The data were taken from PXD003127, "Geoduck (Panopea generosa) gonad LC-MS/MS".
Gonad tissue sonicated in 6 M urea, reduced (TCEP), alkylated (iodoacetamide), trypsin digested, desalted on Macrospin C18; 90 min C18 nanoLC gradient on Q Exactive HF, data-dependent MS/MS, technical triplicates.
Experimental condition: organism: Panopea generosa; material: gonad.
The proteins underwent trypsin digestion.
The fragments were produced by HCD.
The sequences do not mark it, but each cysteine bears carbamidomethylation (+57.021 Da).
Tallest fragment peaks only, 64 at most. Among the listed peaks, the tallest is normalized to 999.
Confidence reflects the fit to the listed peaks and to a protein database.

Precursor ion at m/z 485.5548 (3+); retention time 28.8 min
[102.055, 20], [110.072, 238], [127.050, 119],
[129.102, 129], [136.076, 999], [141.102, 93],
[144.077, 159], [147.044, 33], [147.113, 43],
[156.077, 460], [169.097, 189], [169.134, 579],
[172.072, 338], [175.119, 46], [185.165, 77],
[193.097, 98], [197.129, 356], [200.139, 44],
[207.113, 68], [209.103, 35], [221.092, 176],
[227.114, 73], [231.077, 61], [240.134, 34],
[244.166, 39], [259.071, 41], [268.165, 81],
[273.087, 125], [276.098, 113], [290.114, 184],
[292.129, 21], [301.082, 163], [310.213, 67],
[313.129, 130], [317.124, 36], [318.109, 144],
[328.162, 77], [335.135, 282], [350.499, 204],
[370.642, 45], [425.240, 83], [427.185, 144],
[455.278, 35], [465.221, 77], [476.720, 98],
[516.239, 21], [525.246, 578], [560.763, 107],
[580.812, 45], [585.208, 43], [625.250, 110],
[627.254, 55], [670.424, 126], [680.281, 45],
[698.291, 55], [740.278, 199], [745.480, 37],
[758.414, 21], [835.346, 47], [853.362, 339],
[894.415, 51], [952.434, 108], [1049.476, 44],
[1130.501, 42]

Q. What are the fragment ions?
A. 110.072 is imm H | 136.076 is imm Y | 141.102 is int. AP-28 | 144.077 is a2 | 156.077 is y1 | 169.097 is int. AP | 169.134 is int. PV-28 | 172.072 is b2 | 193.097 is int. GY-28 | 197.129 is int. PV | 209.103 is y2-18 | 221.092 is int. GY | 227.114 is y2 | 268.165 is int. APV | 292.129 is int. GYA | 310.213 is int. PVL | 313.129 is y5^2 | 317.124 is b3-18 | 318.109 is b3-17 | 328.162 is y3 | 335.135 is b3 | 370.642 is y6^2 | 425.240 is int. PVLD | 427.185 is y7^2 | 465.221 is y4 | 476.720 is y8^2 | 516.239 is y9-18^2 | 525.246 is y9^2 | 560.763 is y10^2 | 625.250 is y5 | 740.278 is y6 | 835.346 is y7-18 | 853.362 is y7 | 952.434 is y8 | 1049.476 is y9

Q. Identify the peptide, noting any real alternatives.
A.
1) NGYAPVLDCHTAH	0.99

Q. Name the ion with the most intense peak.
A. The peak at m/z 136.076 comes from imm Y, that is, the immonium ion of tyrosine.

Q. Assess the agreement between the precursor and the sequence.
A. The expected m/z is 485.5542, making the error +1.2 ppm.

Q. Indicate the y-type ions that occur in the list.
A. y1, y2, y3, y4, y5, y6, y7, y8, y9 and y10.

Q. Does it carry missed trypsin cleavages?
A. Zero.